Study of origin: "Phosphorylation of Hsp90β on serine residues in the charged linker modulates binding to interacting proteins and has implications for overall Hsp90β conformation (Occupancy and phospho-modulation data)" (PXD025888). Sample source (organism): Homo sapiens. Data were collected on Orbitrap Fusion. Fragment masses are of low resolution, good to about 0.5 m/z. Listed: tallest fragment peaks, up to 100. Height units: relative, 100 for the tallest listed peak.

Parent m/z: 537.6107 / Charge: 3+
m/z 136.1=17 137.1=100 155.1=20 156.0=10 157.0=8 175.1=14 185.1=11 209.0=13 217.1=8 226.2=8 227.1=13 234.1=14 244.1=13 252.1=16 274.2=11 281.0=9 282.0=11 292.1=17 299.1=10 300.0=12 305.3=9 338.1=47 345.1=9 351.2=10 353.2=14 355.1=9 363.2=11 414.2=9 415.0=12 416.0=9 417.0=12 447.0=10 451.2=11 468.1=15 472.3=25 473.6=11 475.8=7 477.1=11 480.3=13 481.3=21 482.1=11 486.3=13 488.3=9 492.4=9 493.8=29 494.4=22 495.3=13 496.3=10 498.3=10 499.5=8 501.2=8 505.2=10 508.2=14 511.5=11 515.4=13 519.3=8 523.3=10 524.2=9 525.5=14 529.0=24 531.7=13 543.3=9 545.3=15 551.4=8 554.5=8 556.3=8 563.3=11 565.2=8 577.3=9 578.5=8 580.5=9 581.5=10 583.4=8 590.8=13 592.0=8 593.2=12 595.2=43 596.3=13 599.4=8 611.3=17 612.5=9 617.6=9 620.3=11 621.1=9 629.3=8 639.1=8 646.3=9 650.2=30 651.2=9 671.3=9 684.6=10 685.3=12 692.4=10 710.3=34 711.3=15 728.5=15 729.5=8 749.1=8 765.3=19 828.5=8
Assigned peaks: 155.1 is y1+, 292.1 is y2+, 363.2 is y3+, 593.2 is y5+, 765.3 is y7+, 451.2 is y8++, 351.2 is b3+, 480.3 is b4+, 595.2 is b5+, 710.3 is b6+, 481.3 is b8++, 137.1 is y1-H2O+, 274.2 is y2-H2O+, 345.1 is y3-H2O+, 828.5 is b7-H2O+, 252.1 is a2+, 596.3 is b5+ isotope, 711.3 is b6+ isotope
Potential peptides:
* R(+10)LAEDDK(+8)DGVMAHK(+8): 99%
PTMs: a heavy SILAC label on R1, a heavy SILAC label on K7 and a heavy SILAC label on K14 | Elemental formula: C47[13C]18H109N13[15N]8O23S | Precursor error: +0.6 ppm | Neutral mass: 1609.810 Da